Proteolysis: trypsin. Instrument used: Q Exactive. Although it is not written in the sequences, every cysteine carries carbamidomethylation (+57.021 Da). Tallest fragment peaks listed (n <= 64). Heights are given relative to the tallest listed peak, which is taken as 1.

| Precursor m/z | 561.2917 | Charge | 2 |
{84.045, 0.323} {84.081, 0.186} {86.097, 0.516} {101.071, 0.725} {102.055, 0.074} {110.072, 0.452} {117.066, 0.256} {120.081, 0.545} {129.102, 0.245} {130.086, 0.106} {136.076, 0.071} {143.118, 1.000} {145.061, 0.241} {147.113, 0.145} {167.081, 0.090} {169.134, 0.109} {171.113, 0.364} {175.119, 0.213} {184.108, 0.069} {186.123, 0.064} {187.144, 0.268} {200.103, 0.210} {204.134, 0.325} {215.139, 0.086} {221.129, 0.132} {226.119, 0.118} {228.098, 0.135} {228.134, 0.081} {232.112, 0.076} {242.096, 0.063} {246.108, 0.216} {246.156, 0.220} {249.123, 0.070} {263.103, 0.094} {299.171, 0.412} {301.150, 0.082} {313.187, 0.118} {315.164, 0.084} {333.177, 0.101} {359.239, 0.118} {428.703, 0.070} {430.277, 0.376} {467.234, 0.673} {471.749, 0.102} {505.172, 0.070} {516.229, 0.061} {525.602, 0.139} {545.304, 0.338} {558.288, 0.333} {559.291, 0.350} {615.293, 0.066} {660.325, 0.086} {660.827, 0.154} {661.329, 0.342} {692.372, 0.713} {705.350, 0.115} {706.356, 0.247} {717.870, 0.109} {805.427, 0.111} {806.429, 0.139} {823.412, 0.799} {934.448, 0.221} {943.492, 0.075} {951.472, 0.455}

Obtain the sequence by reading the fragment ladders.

The precursor appears at m/z 561.2917 with charge 2+; its neutral mass is 1120.569 Da.

Start at 19.018 (water plus a proton) and follow the y series from the C-terminus:
y1 175.119: +156.101 = R
y2 246.156: +71.037 = A
y3 359.239: +113.083 = L/I
y4 430.277: +71.038 = A
y5 545.304: +115.027 = D
y6 692.372: +147.068 = F
y7 823.412: +131.040 = M
y8 951.472: +128.060 = Q
Subtract the last y ion from the whole peptide (MH+): 170.10 = a gap consistent with A + V, or G + L/I

b series | from N-terminus | start H+ (1.007):
b2 171.113: +170.106 = a gap consistent with A + V, or G + L/I
b3 299.171: +128.058 = Q

So far the sequence reads <gap 170.106>QMFDALAR, with masses in place of the unread parts. Mass does not tell L from I, so L stands for either.

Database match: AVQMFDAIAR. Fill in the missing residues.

- AV: calculated 170.106, observed 170.106
Its calculated mass is 1120.570 Da, and the precursor gives 1120.569.

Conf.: confident, 99%
Explained peaks:
y1	175.119
y2	246.156
y3	359.239
y4	430.277
y5	545.304
y6	692.372
y7	823.412
y8	951.472
b2	171.113
b3	299.171
y8-NH3	934.448
y8-H2O++	467.234
a2	143.118
int. VQ	228.134
int. FD	263.103
immonium Q-NH3	84.045
immonium L/I	86.097
immonium Q	101.071
immonium F	120.081